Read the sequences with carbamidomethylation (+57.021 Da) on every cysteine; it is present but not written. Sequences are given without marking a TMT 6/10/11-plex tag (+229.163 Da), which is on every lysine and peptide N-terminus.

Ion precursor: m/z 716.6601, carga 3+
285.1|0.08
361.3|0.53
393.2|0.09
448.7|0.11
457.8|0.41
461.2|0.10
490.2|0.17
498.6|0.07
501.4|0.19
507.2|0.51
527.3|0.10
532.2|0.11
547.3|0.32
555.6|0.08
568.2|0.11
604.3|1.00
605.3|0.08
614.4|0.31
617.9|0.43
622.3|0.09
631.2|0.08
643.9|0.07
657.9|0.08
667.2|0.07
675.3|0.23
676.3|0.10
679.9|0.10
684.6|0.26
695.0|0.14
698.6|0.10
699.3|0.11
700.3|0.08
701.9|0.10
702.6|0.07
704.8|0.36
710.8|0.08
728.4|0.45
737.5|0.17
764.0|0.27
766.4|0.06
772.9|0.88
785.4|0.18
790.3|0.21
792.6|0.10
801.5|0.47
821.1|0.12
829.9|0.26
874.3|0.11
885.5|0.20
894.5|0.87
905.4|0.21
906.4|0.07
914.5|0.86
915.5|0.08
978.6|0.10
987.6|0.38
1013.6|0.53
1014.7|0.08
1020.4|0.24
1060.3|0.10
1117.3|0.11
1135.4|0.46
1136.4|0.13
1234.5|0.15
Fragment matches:
m/z 604.3: y5
m/z 772.9: b13^2
m/z 894.5: b16^2
m/z 914.5: b7
m/z 1013.6: b8
m/z 361.3: y2
m/z 801.5: b14^2
m/z 1135.4: y10
m/z 728.4: b5
m/z 617.9: y11^2
m/z 987.6: b17^2
m/z 547.3: y4
m/z 614.4: b4
m/z 764.0: b13-H2O^2
m/z 829.9: b15^2
m/z 1020.4: y9
m/z 675.3: y6
m/z 905.4: y8
m/z 790.3: y7
m/z 885.5: b16-H2O^2
m/z 501.4: b3
m/z 785.4: b6
m/z 737.5: b12^2
m/z 490.2: y3
m/z 1234.5: y11
m/z 1136.4: y10+i
m/z 821.1: b15-H2O^2
m/z 568.2: y10^2
m/z 792.6: b14-H2O^2
m/z 978.6: b17-H2O^2
m/z 676.3: y6+i
m/z 679.9: b11^2
m/z 701.9: y13-H2O^2
m/z 622.3: b10^2
m/z 915.5: b7+i
m/z 605.3: y5+i
m/z 1014.7: b8+i
m/z 906.4: y8+i
ID: AAEINGEVDDDDAGGEWR (confidence 0.99)
PTMs: only the fixed ones
Monoisotopic mass: 2146.9606 Da
Bond coverage: 15 of 17
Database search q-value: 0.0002
Residues whose order the peaks leave open: A1-E3

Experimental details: Sample from Homo sapiens. Sample conditions: fraction: 2. Peptides were generated by digestion with trypsin. Acquired on Orbitrap Fusion Lumos with CID. Fragment masses are of low resolution, good to about 0.5 m/z.